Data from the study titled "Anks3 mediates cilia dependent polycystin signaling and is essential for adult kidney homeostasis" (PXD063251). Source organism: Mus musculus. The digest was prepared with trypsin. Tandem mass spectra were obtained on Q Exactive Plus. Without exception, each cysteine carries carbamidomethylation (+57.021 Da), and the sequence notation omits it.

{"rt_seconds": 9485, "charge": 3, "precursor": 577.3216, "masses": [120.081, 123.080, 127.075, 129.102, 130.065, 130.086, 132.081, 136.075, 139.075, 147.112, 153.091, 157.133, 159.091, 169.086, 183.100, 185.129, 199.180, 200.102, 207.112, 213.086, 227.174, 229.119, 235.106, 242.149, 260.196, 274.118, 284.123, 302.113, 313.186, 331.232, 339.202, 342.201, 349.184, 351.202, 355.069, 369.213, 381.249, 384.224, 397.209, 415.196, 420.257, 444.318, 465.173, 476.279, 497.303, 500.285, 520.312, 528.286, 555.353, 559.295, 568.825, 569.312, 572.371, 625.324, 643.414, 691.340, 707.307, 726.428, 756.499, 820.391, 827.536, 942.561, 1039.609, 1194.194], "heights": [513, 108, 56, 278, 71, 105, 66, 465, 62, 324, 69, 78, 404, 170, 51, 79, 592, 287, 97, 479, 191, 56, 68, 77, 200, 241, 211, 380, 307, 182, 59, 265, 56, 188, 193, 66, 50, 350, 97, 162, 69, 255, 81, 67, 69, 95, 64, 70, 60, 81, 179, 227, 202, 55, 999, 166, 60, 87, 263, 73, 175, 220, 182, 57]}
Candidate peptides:
- IIDWYPDAIAQLALK [very strong, 99%]
Theoretical neutral mass: 1728.9451 Da
Mass error: -1.2 ppm
Bonds covered: 13 of 14
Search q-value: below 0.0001
Observed mass: 1728.943 Da
Assigned peaks:
147.112 y1
260.196 y2
331.232 y3
444.318 y4
572.371 y5
643.414 y6
756.499 y7
827.536 y8
942.561 y9
1039.609 y10
520.312 y10^2
227.174 b2
342.201 b3
528.286 b4
691.340 b5
129.102 y1-H2O
130.086 y1-NH3
555.353 y5-NH3
199.180 a2
500.285 a4
157.133 internal AI-CO
185.129 internal AI
200.102 internal AQ
213.086 internal PD
229.119 internal ID
242.149 internal QL
274.118 internal DW-CO
284.123 internal PDA
302.113 internal DW
313.186 internal IAQ
384.224 internal AIAQ
397.209 internal PDAI
415.196 internal IDW
465.173 internal DWY
136.075 immonium Y
159.091 immonium W